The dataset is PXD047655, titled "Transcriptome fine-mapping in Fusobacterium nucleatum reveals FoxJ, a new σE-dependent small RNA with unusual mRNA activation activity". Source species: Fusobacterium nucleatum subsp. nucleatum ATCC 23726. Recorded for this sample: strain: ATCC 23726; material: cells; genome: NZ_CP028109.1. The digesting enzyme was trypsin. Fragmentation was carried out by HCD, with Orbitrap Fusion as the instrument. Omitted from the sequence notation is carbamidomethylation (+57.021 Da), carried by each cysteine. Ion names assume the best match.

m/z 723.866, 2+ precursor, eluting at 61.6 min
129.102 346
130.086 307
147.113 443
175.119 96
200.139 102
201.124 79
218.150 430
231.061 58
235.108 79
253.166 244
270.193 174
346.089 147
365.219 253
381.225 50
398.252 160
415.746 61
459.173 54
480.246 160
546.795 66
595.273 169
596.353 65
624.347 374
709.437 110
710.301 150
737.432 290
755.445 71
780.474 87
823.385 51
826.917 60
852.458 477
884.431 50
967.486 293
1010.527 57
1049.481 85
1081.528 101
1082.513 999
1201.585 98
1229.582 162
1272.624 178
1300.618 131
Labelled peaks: 147.113 y(1), 218.150 y(2), 365.219 y(3), 480.246 y(4), 595.273 y(5), 710.301 y(6), 823.385 y(7), 1049.481 y(9), 270.193 b(2), 398.252 b(3), 624.347 b(5), 737.432 b(6), 852.458 b(7), 967.486 b(8), 1082.513 b(9), 1229.582 b(10), 1300.618 b(11), 129.102 y(1)-H2O, 130.086 y(1)-NH3, 200.139 y(2)-H2O, 201.124 y(2)-NH3, 253.166 b(2)-NH3, 381.225 b(3)-NH3, 596.353 a(5), 709.437 a(6), 1201.585 a(10), 1272.624 a(11), 231.061 N(deam)D internal, 346.089 N(deam)DD internal, 459.173 LN(deam)DD internal
Candidate peptides:
1) LRQPELN(deam)DDFAK (0.99)
Modified residues: deamidation on N7
Chemical formula: C63H99N17O22
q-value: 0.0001
Protein's organism: Fusobacterium nucleatum
Neutral mass: 1445.717 Da
Order taken from the database: L1-R2, P4-E5